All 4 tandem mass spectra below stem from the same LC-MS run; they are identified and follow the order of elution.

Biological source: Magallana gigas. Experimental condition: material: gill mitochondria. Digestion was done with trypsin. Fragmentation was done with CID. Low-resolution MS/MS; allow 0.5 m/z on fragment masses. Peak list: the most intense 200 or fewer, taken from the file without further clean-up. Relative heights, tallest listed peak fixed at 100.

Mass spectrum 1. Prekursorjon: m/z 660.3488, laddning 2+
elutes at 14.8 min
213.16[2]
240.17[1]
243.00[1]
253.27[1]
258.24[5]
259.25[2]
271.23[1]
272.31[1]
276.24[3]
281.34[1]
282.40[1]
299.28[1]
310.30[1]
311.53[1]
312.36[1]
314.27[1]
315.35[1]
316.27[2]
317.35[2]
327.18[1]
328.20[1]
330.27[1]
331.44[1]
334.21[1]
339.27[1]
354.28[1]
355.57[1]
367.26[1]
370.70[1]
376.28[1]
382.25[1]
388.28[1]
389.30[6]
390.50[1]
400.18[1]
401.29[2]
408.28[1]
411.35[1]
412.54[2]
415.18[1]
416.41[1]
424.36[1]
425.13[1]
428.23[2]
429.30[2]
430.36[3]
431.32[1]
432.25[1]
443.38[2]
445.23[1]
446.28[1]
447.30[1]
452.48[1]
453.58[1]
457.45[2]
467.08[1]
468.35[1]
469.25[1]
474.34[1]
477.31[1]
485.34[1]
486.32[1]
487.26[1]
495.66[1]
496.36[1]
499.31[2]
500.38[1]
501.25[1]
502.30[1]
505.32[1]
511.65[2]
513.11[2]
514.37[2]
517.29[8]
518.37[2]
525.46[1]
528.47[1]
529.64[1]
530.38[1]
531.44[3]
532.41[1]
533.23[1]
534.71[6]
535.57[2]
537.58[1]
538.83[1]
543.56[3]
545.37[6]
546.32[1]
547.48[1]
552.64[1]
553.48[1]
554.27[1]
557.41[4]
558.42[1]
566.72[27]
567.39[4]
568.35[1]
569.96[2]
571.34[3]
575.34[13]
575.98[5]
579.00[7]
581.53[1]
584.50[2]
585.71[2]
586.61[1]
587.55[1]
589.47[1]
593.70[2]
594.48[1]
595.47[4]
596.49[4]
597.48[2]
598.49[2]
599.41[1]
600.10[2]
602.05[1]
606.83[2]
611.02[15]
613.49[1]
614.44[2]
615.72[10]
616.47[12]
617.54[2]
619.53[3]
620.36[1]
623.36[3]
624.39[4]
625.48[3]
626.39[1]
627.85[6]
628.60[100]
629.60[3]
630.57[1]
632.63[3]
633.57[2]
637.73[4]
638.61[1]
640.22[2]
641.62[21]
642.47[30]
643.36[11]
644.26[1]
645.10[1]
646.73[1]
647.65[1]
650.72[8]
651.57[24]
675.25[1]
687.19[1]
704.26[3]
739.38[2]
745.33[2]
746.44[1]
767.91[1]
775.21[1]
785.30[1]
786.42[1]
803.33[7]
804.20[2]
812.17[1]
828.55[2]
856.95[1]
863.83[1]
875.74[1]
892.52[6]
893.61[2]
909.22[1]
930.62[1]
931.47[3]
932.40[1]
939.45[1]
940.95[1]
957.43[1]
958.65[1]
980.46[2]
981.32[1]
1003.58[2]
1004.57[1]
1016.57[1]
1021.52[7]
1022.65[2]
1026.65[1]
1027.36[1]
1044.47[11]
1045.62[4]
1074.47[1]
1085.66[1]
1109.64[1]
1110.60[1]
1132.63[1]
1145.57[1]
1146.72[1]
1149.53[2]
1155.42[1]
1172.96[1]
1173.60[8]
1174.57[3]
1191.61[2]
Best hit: VAQEM(+15.99)EVKIEK
Assignment confidence: 0.99
Mass error: +2.1 ppm
Fragment assignments: {"651.57": "precursor-H2O++", "611.02": "y10++", "575.34": "b5 or y9++", "616.47": "y5", "1044.47": "b9", "1173.60": "b10", "517.29": "y4", "1021.52": "y8", "803.33": "b7", "892.52": "y7", "389.30": "y3", "258.24": "y2-H2O", "1045.62": "b9 iso1", "1174.57": "b10 iso1", "276.24": "y2", "931.47": "b8", "704.26": "b6", "893.61": "y7 iso1", "598.49": "y5-H2O", "499.31": "y4-H2O", "617.54": "y5 iso1", "804.20": "b7 iso1", "1022.65": "y8 iso1", "518.37": "y4 iso1", "599.41": "y5-H2O iso1", "932.40": "b8 iso1", "500.38": "y4-H2O iso1"}

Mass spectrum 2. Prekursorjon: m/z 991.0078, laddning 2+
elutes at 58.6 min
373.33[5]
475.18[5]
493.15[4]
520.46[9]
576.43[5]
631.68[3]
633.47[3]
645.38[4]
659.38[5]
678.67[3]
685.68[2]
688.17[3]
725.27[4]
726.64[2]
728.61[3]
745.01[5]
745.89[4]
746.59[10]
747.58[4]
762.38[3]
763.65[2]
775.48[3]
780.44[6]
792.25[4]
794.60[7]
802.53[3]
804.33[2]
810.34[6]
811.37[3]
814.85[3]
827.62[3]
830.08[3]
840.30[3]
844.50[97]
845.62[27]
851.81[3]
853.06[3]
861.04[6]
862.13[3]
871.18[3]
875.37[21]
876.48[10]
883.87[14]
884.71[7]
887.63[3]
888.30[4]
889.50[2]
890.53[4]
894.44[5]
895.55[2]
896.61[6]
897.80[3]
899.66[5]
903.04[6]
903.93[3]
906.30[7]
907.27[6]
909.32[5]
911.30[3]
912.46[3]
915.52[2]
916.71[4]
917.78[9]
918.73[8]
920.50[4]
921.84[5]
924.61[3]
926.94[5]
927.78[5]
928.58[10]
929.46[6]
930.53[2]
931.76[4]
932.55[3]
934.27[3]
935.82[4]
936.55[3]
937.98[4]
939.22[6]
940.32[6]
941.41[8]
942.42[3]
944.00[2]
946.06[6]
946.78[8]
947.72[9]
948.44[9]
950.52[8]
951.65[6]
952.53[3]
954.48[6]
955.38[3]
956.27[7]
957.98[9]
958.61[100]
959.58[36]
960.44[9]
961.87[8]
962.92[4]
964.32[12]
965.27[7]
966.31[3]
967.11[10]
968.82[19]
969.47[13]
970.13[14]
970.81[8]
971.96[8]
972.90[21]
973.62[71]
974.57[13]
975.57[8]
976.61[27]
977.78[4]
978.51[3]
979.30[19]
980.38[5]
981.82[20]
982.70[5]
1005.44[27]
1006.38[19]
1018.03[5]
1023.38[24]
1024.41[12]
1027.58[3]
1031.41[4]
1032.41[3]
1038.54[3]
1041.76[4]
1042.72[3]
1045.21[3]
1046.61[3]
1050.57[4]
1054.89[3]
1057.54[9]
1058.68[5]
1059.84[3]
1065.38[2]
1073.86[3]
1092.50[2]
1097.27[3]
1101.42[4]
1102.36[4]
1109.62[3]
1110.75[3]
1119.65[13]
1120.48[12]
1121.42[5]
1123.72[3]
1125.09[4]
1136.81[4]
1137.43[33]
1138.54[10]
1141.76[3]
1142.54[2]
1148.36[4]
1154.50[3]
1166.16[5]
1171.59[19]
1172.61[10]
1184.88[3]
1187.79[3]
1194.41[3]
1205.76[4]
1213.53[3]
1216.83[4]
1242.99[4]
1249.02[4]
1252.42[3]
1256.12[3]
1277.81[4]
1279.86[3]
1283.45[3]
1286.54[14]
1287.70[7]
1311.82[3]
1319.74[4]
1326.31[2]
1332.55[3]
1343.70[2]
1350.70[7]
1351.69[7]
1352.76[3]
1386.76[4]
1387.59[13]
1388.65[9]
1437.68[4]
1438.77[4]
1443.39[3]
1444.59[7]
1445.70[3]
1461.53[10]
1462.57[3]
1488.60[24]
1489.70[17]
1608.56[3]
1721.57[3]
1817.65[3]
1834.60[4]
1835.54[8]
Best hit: ETYVTTDNVNPNLM(+15.99)LLK
Assignment confidence: 0.99
Mass error: +6.9 ppm
Fragment assignments: {"958.61": "y8", "844.50": "y7", "959.58": "y8 iso1", "1137.43": "b10", "1005.44": "b9-H2O", "845.62": "y7 iso1", "1023.38": "b9", "1488.60": "y13", "981.82": "precursor-H2O++", "1171.59": "y10", "1489.70": "y13 iso1", "1286.54": "y11", "1387.59": "y12", "1024.41": "b9 iso1", "1172.61": "y10 iso1", "1138.54": "b10 iso1", "1461.53": "b13", "1057.54": "y9", "1388.65": "y12 iso1", "1444.59": "b13-NH3", "906.30": "b8-H2O", "1287.70": "y11 iso1", "810.34": "b7", "1058.68": "y9 iso1", "373.33": "y3", "475.18": "b4-H2O", "792.25": "b7-H2O", "493.15": "b4", "633.47": "y5", "811.37": "b7 iso1", "1445.70": "b13-NH3 iso1", "1608.56": "b14", "1462.57": "b13 iso1"}

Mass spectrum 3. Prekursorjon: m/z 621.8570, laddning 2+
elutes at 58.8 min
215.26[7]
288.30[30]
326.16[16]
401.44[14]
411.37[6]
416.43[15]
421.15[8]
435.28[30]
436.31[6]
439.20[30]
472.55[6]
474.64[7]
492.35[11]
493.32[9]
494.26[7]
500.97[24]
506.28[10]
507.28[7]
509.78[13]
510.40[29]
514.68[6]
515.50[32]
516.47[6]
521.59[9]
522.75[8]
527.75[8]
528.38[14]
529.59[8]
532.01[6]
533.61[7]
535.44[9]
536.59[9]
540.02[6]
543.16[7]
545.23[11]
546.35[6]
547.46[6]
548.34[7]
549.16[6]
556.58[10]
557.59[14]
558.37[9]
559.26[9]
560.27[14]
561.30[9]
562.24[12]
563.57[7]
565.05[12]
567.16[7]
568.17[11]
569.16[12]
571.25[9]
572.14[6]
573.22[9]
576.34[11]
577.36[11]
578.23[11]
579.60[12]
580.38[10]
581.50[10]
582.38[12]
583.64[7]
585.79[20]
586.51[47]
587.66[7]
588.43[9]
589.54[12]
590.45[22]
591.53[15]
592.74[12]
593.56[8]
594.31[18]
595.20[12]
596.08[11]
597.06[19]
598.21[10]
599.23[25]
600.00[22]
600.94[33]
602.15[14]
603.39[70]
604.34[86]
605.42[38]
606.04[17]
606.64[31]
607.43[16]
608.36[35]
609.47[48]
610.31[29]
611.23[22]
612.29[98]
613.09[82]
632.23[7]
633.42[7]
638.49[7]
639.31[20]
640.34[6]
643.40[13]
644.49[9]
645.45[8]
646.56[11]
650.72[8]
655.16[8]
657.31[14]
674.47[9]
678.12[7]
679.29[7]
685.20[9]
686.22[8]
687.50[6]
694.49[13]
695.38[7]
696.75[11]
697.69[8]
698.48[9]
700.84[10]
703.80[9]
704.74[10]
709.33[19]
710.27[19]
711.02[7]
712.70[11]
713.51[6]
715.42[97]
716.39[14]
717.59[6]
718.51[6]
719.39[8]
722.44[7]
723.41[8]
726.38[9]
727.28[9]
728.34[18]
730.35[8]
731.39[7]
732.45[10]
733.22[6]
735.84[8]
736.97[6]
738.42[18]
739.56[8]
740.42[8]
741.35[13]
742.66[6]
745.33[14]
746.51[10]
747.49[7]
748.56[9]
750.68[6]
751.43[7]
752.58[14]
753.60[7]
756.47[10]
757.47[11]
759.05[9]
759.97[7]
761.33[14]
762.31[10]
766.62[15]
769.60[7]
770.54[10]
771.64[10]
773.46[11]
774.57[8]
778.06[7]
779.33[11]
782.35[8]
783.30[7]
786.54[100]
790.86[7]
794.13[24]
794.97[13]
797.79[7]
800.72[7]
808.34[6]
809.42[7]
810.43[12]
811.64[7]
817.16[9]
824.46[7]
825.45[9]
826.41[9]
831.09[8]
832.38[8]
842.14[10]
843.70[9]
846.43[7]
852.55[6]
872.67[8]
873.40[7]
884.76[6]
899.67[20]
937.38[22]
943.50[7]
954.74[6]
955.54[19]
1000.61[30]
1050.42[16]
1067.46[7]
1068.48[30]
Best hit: EITLAEANILR
Assignment confidence: 0.99
Mass error: +1.2 ppm
Fragment assignments: {"786.54": "y7", "715.42": "y6", "586.51": "y5", "515.50": "y4", "439.20": "b4-H2O", "1000.61": "y9", "288.30": "y2", "510.40": "b5-H2O", "899.67": "y8", "955.54": "b9", "728.34": "b7", "326.16": "b3-H2O", "716.39": "y6 iso1", "401.44": "y3", "528.38": "b5", "657.31": "b6", "824.46": "b8-H2O", "215.26": "a2", "587.66": "y5 iso1", "516.47": "y4 iso1"}

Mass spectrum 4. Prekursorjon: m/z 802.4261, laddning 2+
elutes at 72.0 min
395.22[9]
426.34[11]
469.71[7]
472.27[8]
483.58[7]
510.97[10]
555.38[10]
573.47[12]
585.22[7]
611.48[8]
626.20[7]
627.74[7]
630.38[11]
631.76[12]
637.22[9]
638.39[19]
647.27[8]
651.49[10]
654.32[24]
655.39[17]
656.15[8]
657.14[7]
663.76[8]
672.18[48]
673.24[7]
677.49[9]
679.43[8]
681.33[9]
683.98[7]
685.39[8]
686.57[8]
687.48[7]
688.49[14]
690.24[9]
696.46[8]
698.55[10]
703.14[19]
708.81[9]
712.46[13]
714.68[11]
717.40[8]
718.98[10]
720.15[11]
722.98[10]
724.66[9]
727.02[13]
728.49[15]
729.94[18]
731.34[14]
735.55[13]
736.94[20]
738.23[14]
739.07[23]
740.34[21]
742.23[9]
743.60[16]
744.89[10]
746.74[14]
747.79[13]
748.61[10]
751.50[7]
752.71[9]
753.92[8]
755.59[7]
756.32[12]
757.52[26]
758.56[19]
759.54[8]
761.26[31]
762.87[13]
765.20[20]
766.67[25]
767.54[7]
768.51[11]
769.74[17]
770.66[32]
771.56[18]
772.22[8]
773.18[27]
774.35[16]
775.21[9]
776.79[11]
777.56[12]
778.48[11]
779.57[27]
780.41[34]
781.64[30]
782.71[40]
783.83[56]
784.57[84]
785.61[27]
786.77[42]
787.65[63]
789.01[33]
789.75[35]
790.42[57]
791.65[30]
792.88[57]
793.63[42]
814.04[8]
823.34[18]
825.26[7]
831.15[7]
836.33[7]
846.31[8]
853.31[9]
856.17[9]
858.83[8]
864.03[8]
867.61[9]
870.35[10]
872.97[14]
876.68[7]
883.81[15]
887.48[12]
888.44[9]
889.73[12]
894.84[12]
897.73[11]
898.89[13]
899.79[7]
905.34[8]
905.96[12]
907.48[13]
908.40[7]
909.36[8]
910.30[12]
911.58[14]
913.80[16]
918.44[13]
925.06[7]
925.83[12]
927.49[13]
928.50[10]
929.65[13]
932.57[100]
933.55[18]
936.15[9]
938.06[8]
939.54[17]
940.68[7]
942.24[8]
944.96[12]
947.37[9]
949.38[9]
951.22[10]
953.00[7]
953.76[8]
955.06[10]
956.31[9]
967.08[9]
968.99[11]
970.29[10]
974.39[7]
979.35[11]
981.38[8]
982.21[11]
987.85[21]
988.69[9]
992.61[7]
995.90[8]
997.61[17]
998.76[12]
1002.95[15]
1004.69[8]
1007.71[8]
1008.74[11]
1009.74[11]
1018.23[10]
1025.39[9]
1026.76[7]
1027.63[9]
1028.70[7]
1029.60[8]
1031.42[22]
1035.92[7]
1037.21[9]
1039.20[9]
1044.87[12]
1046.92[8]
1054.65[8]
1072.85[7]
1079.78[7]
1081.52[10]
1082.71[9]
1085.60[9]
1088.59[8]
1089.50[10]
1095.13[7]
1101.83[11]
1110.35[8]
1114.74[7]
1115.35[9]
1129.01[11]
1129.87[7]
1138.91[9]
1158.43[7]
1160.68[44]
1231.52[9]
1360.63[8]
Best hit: DQTVEVPEFLGTIR
Assignment confidence: 0.90
Mass error: +7.7 ppm
Fragment assignments: {"932.57": "y8", "672.18": "b6", "1160.68": "y10", "654.32": "b6-H2O", "933.55": "y8 iso1", "673.24": "b6 iso1", "751.50": "b7-H2O"}